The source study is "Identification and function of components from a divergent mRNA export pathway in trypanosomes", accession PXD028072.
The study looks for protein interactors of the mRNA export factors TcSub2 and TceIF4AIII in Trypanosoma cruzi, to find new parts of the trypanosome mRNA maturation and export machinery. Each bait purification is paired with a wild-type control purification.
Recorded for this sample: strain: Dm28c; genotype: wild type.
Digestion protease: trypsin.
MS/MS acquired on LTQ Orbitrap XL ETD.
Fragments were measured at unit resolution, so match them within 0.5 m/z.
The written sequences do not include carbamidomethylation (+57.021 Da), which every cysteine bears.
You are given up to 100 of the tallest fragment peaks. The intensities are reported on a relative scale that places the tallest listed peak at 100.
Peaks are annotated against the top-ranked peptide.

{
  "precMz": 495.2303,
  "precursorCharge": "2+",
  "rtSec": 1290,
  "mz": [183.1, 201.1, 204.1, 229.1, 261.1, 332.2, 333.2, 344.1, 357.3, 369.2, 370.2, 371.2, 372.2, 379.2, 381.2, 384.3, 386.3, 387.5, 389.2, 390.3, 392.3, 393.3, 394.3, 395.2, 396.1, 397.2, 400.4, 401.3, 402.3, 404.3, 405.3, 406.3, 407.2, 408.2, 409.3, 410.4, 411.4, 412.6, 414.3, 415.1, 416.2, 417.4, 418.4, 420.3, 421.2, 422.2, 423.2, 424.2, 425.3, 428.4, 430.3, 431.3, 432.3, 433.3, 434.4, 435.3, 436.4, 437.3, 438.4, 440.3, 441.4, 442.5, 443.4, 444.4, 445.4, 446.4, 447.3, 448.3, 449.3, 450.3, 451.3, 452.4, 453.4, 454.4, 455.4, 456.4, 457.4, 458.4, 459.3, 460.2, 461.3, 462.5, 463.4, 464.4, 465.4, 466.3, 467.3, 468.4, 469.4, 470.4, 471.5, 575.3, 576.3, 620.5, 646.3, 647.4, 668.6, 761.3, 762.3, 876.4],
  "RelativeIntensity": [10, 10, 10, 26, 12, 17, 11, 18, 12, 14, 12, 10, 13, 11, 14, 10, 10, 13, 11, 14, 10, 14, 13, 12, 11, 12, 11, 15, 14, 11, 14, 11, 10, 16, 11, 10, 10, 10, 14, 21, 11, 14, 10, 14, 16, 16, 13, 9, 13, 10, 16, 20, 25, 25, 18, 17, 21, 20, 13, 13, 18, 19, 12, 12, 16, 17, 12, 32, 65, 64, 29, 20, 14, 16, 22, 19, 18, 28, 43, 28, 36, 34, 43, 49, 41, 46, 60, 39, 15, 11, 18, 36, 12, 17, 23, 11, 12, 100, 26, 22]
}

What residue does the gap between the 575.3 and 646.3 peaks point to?
The gap is 71.0, which matches alanine (A), residue mass 71.0.

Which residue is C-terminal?
Lysine, written K.

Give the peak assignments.
y8 at 761.3 | y6 at 575.3 | y5 at 461.3 | y8 isotope at 762.3 | b2 at 229.1 | y7 at 646.3 | y9 at 876.4 | b4 at 415.1 | b3 at 344.1 | y4 at 332.2 | y3 at 261.1 | y6 isotope at 576.3 | b4-H2O at 397.2 | y7 isotope at 647.4 | a2 at 201.1 | y2 at 204.1

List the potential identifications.
LDDANEAGGK
Confidence in the match: very strong, 99%

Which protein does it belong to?
DNA topoisomerase 2 (TCDM_09503, V5B5B2), residues 414 to 423.

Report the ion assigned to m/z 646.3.
The signal at m/z 646.3 is annotated y7: the last 7 residues (ANEAGGK), charge 1+.